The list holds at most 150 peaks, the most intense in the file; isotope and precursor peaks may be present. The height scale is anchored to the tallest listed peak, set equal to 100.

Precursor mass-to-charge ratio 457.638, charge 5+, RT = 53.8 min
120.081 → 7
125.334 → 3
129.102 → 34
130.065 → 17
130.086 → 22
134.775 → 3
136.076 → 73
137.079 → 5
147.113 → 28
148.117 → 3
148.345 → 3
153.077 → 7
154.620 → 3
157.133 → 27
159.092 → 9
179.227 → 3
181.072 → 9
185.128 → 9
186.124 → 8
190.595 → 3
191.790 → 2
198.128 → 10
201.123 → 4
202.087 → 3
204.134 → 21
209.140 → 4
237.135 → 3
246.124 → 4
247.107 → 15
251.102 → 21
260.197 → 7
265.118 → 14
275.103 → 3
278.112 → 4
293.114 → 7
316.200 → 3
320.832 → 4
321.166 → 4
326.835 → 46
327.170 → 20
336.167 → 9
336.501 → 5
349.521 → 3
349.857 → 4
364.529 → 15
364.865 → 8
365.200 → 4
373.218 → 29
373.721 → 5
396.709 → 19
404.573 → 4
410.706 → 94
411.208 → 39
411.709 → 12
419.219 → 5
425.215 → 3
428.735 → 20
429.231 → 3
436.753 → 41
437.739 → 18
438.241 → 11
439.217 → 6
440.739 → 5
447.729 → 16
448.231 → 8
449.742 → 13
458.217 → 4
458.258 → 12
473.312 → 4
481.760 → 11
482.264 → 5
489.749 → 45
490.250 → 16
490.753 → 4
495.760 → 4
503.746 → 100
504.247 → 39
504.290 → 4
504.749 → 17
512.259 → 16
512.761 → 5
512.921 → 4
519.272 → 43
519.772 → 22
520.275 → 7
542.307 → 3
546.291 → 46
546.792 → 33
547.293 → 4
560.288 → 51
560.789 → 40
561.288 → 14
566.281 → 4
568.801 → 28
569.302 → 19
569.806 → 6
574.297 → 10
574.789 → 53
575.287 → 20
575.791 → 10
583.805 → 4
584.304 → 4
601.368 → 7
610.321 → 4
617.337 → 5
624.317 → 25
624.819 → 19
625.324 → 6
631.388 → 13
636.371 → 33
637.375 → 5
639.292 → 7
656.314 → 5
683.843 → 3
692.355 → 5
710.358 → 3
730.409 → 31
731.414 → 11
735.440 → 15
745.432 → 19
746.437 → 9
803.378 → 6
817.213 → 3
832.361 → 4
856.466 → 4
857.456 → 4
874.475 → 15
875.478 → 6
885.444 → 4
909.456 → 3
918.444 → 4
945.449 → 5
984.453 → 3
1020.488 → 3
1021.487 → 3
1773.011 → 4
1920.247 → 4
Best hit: SQRRYEWIQYENGRTLGK
Confidence in the match: 99%
Formula: C100H154N32O30 | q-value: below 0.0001 | Protein match: Uncharacterized protein LOC113498483 isoform X1 (LOC113498483, A0A7E5W108) | Organism: Trichoplusia ni | Observed mass: 2283.154 Da
Annotated peaks:
| m/z | ion |
|---|---|
| 129.102 | y1-H2O |
| 130.086 | y1-NH3 |
| 136.076 | imm. Y |
| 137.079 | imm. Y 13C |
| 147.113 | y1 |
| 148.117 | y1 13C |
| 159.092 | imm. W |
| 186.124 | y2-H2O |
| 201.123 | y4-NH3++ |
| 204.134 | y2 |
| 265.118 | internal-YE-CO |
| 275.103 | internal-YE-H2O |
| 293.114 | internal-YE |
| 316.200 | y6++ |
| 336.167 | b7+++ |
| 336.501 | b7+++ 13C |
| 373.218 | y7++ |
| 373.721 | y7++ 13C |
| 410.706 | b6++ |
| 411.208 | b6++ 13C |
| 411.709 | b6++ 13C2 |
| 428.735 | y8-H2O++ |
| 429.231 | y8-NH3++ |
| 437.739 | y8++ |
| 438.241 | y8++ 13C |
| 503.746 | b7++ |
| 504.247 | b7++ 13C |
| 504.749 | b7++ 13C2 |
| 519.272 | y9++ |
| 519.772 | y9++ 13C |
| 520.275 | y9++ 13C2 |
| 560.288 | b8++ |
| 560.789 | b8++ 13C |
| 561.288 | b8++ 13C2 |
| 574.297 | y10-H2O++ |
| 574.789 | y10-NH3++ |
| 575.287 | y10-NH3++ 13C |
| 575.791 | y10-NH3++ 13C2 |
| 624.317 | b9++ |
| 624.819 | b9++ 13C |
| 625.324 | b9++ 13C2 |
| 631.388 | y6 |
| 745.432 | y7 |
| 746.437 | y7 13C |
| 803.378 | b6-NH3 |
| 856.466 | y8-H2O |
| 874.475 | y8 |
| 875.478 | y8 13C |

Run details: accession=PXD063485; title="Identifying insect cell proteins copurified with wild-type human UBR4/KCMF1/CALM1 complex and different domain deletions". The material is from Trichoplusia ni. Experimental condition: strain: High Five cells; material: purified recombinant human UBR4/KCMF1/CALM1 complex with copurified insect proteins; extract: HisTrap affinity and size-exclusion purification. The protease here was trypsin. MS/MS on Orbitrap Exploris 480, fragmentation by HCD.